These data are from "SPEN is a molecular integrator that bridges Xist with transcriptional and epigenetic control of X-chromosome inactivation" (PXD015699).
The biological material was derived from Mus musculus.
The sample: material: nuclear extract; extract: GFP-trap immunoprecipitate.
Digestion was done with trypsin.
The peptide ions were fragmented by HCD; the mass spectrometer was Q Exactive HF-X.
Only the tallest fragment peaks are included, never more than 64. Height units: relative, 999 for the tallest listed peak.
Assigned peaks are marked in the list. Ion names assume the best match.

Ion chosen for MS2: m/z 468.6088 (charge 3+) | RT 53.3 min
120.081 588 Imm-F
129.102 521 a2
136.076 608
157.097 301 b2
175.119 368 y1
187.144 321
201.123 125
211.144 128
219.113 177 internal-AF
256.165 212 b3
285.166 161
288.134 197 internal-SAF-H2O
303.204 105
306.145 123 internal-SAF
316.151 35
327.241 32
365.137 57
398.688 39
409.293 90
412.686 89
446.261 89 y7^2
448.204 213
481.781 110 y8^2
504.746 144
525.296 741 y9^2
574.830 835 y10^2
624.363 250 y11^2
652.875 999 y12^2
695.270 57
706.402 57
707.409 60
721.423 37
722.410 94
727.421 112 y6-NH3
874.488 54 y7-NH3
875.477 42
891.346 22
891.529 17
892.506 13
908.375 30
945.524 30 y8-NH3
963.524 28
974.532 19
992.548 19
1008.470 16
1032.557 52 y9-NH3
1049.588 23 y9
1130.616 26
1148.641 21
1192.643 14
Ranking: {"VGVVSAFAQTLRR": "very strong"}
Modifications: none; Formula: C62H106N20O17; Calculated monoisotopic mass: 1402.8045 Da; Share of listed intensity explained: 68%; Backbone bonds with an ion: 7 of 12; Measured neutral mass: 1402.805 Da; Order not fixed by the main ion series: F7-R12